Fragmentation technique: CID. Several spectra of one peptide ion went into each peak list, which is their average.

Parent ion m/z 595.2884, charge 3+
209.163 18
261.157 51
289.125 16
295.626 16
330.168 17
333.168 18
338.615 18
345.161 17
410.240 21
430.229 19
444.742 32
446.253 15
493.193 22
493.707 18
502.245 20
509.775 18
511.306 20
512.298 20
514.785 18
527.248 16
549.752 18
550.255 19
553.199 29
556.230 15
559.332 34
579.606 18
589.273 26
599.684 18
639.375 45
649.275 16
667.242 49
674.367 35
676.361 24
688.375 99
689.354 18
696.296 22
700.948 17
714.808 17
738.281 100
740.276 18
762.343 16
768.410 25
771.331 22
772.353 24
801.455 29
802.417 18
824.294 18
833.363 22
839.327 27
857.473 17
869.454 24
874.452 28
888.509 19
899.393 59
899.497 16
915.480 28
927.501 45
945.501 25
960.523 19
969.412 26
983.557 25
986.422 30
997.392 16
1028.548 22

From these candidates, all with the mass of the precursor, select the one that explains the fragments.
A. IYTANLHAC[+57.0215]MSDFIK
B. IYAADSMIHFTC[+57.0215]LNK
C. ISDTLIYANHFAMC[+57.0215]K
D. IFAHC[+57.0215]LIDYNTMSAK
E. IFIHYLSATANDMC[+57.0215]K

E, IFIHYLSATANDMC[+57.0215]K. b and y ions that find a matching peak: 1 for A, 2 for B, 0 for C, 2 for D and 11 for E.

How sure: 99%
Ions assigned: 261.157 = b2 | 289.125 = y2-H2O | 511.306 = b4 | 514.785 = b9-H2O^2 | 553.199 = y4 | 589.273 = precursor-H2O^3 | 667.242 = y5 | 674.367 = b5 | 738.281 = y6 | 762.343 = y13^2 | 839.327 = y7 | 874.452 = b7 | 927.501 = b8-H2O | 945.501 = b8 | 997.392 = y9 | 1028.548 = b9-H2O